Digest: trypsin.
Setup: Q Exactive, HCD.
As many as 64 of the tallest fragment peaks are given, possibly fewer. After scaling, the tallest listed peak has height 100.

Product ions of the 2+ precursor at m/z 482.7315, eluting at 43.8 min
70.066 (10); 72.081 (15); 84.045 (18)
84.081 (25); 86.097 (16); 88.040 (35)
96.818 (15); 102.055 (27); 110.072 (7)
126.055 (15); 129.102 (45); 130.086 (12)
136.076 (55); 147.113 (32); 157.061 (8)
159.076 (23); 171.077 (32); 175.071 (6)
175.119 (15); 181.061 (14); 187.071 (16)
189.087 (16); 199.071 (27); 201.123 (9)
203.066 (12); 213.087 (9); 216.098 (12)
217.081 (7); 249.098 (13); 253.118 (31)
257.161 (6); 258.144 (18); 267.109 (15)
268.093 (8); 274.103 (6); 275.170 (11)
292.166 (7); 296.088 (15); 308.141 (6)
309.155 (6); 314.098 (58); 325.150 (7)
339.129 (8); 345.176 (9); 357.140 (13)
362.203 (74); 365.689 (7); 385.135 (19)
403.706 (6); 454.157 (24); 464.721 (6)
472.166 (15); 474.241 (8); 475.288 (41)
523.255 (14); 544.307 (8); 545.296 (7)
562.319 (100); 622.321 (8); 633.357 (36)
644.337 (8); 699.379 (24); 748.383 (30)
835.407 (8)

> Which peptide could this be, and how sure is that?
ESDASLSQK
Confidence: 0.99

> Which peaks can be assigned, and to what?
562.319 = y5 | 362.203 = y3 | 314.098 = b3-18 | 129.102 = y1-18 | 475.288 = y4 | 633.357 = y6 | 88.040 = D immonium | 147.113 = y1 | 748.383 = y7 | 199.071 = b2-18 | 102.055 = a1 | 84.081 = K-17 immonium | 159.076 = internal AS | 385.135 = b4-18 | 84.045 = E-18 immonium | 258.144 = y2-17 | 86.097 = L/I immonium | 189.087 = a2 | 187.071 = internal DA | 472.166 = b5-18 | 216.098 = internal SQ | 130.086 = y1-17 | 203.066 = internal SD | 275.170 = y2 | 201.123 = internal SL | 345.176 = y3-17 | 544.307 = y5-18 | 835.407 = y8 | 217.081 = b2 | 545.296 = y5-17 | 365.689 = y7-18^2 | 257.161 = y2-18 | 175.071 = internal SD-28 | 274.103 = internal SDA

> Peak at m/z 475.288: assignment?
The signal at m/z 475.288 is annotated y4: the last 4 residues (LSQK), charge 1+.

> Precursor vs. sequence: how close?
m/z calculated: 482.7327. Resulting error: -2.5 ppm.

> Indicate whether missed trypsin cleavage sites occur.
Zero missed sites.

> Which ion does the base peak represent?
The peak at m/z 562.319 belongs to y5, i.e. the last 5 residues (SLSQK), charge 1+.